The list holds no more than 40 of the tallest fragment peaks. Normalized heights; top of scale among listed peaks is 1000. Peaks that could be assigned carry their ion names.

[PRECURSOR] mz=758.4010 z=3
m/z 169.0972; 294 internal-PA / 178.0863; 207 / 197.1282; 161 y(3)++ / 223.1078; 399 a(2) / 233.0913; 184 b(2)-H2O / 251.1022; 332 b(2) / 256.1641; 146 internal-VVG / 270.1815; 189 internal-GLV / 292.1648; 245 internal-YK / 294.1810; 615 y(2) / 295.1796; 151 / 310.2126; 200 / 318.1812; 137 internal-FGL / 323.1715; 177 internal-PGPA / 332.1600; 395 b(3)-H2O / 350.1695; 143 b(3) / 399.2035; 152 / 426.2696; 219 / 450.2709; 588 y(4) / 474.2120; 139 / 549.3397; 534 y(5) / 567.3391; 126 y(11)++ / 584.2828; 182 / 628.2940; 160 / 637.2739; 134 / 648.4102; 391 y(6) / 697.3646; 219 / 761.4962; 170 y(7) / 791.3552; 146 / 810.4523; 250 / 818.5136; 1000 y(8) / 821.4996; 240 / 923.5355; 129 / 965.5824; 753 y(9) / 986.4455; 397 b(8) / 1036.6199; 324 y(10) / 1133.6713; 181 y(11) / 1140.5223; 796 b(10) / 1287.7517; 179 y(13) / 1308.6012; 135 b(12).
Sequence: YSVYKTEDPGPAFGLVVGVFK
Probability correct: 0.99
Also possible: none in contention
Modifications: none
Elemental formula: C109H161N23O30
Cleavages seen: 13 of 20
Measured neutral mass: 2272.181 Da

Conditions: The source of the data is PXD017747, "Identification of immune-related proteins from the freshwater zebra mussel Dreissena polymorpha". Species of origin: Dreissena polymorpha. The enzyme used for digestion was trypsin. Instrument of acquisition: Q Exactive HF.